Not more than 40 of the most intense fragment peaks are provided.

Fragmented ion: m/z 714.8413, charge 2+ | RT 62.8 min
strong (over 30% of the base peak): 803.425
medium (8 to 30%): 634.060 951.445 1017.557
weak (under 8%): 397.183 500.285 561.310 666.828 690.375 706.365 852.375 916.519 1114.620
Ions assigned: 803.43: y(7); 1017.56: y(9); 1114.62: y(10); 916.52: y(8); 500.29: y(9)-H2O 2+; 706.37: y(6)
What it could be:
1) S[Phospho]FPTLPTLTESR, probability 0.90
Chemical formula: C60H98N15O23P; Calculated mass: 1427.6698 Da; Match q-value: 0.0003; Protein: Runt-related transcription factor 3 (RUNX3, Q13761); Location: 251-262; Protein's organism: Homo sapiens; Measured neutral mass: 1427.668 Da

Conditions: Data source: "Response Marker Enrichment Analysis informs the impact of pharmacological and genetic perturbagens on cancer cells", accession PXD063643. The biological material was derived from Homo sapiens. Recorded for this sample: strain: MV4-11; material: acute myeloid leukaemia cell line cells; health: acute myeloid leukaemia; treatment: cytarabine; dose: 2 µM; time: 24 h; extract: phosphopeptide enrichment (TiO2). Proteolytic enzyme: trypsin. Mass spectrometer used: Q Exactive.